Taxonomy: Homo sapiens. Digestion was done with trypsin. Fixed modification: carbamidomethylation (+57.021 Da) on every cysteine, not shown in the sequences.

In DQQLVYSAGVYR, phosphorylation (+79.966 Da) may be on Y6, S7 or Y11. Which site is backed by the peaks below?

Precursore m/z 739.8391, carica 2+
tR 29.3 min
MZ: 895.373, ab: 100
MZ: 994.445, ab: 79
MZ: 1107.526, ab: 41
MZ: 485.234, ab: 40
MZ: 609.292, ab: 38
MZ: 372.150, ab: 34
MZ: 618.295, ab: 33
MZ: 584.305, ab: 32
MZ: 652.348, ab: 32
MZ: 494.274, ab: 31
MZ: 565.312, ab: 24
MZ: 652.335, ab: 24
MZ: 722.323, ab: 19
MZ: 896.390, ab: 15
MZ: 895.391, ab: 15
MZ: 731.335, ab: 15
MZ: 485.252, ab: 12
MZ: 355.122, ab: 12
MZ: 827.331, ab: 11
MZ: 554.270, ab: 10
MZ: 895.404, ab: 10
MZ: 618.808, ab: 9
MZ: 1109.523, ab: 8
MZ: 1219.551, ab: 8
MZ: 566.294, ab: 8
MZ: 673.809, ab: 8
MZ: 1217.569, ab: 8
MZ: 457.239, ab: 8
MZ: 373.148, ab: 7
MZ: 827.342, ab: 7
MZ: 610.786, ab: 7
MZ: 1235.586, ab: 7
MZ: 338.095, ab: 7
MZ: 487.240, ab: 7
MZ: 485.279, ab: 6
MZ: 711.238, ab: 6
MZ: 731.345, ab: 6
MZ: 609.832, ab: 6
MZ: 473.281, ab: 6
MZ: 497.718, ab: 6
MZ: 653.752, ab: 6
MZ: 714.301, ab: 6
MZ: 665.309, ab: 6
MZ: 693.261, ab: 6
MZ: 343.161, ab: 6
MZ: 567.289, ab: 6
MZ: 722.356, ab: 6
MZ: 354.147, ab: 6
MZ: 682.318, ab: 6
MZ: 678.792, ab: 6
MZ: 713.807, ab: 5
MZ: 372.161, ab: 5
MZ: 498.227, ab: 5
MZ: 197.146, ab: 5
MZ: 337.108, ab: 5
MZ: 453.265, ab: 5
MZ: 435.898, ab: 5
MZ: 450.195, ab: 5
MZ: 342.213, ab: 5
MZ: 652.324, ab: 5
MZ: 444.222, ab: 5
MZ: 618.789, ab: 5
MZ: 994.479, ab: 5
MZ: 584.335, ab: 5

Ion evidence (y(6) at 652.335 and b(6) at 827.331) fits Y6, not S7. y(4) at 494.274, y(5) at 565.312 and y(6) at 652.335 can be matched with the modification on Y6, but not with it on Y11. The site is Y6: DQQLVY[Phospho]SAGVYR.

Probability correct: 0.99
Fragment assignments: 354.147 = b(3)-H2O; 355.122 = b(3)-NH3; 372.150 = b(3); 457.239 = a(4); 485.234 = b(4); 494.274 = y(4); 497.718 = y(8)^2+; 554.270 = y(9)^2+; 565.312 = y(5); 566.294 = b(5)-H2O; 584.305 = b(5); 609.292 = y(10)-H2O^2+; 618.295 = y(10)^2+; 652.335 = y(6); 673.809 = y(11)-NH3^2+; 682.318 = y(11)^2+; 731.335 = p-NH3^2+; 827.331 = b(6); 895.373 = y(7); 994.445 = y(8); 1107.526 = y(9); 1217.569 = y(10)-H2O; 1235.586 = y(10)